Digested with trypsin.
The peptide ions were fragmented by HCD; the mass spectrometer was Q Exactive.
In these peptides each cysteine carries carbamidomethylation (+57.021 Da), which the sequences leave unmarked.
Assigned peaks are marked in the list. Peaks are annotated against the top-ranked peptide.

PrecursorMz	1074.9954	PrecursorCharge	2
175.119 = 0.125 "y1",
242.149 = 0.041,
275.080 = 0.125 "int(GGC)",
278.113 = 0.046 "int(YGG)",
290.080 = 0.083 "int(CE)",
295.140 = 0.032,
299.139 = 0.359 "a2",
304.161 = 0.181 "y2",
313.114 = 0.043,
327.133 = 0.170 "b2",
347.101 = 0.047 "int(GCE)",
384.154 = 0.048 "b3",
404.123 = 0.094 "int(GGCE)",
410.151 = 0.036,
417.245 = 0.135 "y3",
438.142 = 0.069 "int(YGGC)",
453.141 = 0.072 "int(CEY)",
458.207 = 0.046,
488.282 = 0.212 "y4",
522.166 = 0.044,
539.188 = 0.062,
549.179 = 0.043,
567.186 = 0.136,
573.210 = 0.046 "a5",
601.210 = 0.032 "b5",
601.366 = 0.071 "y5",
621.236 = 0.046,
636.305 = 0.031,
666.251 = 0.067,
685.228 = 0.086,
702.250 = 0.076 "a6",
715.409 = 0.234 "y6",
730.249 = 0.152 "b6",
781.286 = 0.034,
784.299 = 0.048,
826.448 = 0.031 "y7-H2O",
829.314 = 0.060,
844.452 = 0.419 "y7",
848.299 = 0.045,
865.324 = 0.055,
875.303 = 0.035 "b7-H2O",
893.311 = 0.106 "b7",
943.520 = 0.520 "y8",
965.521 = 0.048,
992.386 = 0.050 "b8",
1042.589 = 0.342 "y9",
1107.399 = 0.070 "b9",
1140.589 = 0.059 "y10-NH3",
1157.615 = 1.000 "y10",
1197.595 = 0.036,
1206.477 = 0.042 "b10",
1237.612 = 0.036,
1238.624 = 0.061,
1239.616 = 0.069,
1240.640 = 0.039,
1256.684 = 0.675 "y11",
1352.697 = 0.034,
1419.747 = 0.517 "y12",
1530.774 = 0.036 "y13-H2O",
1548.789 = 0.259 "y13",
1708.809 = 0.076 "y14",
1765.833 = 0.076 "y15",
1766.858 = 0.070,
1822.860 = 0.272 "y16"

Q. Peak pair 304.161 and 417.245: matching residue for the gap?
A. The gap equals 113.084 and corresponds to leucine or isoleucine (L/I), which has a residue mass of 113.084.

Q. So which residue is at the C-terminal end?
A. R (arginine).

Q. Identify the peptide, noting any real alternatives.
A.
- YYGGCEYVDVVENLAIER, probability 99%

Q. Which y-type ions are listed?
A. y1, y2, y3, y4, y5, y6, y7, y8, y9, y10, y11, y12, y13, y14, y15 and y16.

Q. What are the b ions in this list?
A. b2, b3, b5, b6, b7, b8, b9 and b10.